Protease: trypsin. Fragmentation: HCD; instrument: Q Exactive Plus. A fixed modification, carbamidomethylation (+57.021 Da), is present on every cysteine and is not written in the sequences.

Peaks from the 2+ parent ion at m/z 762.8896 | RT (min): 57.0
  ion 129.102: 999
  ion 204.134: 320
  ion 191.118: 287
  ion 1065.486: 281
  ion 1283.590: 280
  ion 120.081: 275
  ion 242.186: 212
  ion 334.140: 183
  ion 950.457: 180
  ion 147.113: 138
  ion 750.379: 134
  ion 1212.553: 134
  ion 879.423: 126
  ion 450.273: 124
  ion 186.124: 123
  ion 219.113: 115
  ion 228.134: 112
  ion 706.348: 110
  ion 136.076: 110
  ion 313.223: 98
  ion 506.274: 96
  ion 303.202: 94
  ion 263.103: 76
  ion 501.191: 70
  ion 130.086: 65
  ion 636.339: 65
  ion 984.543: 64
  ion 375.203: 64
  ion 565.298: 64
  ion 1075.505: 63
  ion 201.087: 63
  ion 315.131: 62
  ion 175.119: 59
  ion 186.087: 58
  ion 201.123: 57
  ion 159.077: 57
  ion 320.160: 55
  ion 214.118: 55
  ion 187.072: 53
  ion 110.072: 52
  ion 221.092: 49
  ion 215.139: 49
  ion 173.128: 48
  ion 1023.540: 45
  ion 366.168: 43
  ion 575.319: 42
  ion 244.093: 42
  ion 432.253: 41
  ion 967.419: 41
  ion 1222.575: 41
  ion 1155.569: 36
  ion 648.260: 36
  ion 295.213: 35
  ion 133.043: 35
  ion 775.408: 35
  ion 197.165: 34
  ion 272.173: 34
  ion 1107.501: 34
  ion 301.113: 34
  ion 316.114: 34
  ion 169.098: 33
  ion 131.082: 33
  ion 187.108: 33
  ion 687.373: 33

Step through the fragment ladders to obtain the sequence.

With m/z 762.8896 and charge 2+, the precursor has a neutral mass of 1523.765 Da.

y ions in order from the C-terminus, measured from water plus a proton (19.018):
y1 147.113: +128.095 = K
y2 204.134: +57.021 = G
y3 303.202: +99.068 = V
y4 450.273: +147.071 = F
y5 565.298: +115.025 = D
y6 636.339: +71.041 = A
y7 750.379: +114.040 = N
y8 879.423: +129.044 = E
y9 950.457: +71.034 = A
y10 1065.486: +115.029 = D
y11 1212.553: +147.067 = F
y12 1283.590: +71.037 = A
What remains between the final y ion and the whole peptide (MH+)? 241.18 = a gap, perhaps K + L/I

Series: b; read from: N-terminus; start: a proton (1.007):
b2 242.186: +241.179 = a gap, perhaps K + L/I
b3 313.223: +71.037 = A
b5 575.319: +262.096 = a gap, perhaps D + F, or M + M
b 1075.505: +500.186 = a gap of unknown composition
b 1222.575: +147.070 = F
From the end of the b ladder to the whole peptide (MH+, less water): 284.19 = a gap, perhaps K + R

These steps get as far as (241.179 Da)AFDAENADFVGK, leaving the gaps open.

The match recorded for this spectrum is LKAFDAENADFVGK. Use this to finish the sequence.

241.179 = LK (calculated 241.179)
Calculated mass 1523.762 Da; observed 1523.765 Da.

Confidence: near certain
Annotated peaks: 120.08: Imm-F | 129.10: y1-H2O | 130.09: y1-NH3 | 147.11: y1 | 159.08: internal DA-CO | 186.09: internal NA | 186.12: y2-H2O | 187.07: internal DA | 187.11: y2-NH3 | 191.12: internal AF-CO | 201.09: internal AE | 204.13: y2 | 219.11: internal AF | 242.19: b2 | 244.09: internal EN | 263.10: internal FD | 295.21: b3-H2O | 301.11: internal NAD | 303.20: y3 | 313.22: b3 | 315.13: internal AEN | 316.11: internal DAE | 334.14: internal AFD | 450.27: y4 | 565.30: y5 | 575.32: b5 | 636.34: y6 | 706.35: y13 2+ | 750.38: y7 | 879.42: y8 | 950.46: y9 | 1065.49: y10 | 1075.51: b10 | 1212.55: y11 | 1222.58: b11 | 1283.59: y12